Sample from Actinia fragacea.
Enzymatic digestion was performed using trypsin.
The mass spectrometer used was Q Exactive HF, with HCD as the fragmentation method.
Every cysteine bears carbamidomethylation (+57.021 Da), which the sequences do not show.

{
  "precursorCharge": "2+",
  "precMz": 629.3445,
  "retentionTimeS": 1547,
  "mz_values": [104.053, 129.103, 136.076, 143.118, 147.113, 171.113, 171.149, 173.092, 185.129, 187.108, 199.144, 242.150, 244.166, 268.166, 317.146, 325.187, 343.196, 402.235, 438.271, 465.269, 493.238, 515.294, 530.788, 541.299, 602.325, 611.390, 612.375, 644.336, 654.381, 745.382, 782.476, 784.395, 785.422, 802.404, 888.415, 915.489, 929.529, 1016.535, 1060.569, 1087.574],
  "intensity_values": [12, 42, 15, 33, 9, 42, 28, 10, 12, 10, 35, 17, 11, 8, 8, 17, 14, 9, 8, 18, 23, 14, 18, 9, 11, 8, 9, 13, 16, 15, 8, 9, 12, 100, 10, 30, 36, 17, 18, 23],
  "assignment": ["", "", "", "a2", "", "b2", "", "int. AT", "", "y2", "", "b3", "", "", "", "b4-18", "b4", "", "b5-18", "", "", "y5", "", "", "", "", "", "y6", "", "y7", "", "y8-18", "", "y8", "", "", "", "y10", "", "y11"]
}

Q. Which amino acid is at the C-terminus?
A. Alanine, A.

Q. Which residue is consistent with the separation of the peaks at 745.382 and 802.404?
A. The observed gap, 57.022, agrees with the residue mass of glycine (G), 57.021.

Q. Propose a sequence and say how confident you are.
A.
- AVATLGTETARPA (confidence 0.99)

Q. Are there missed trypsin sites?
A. Zero.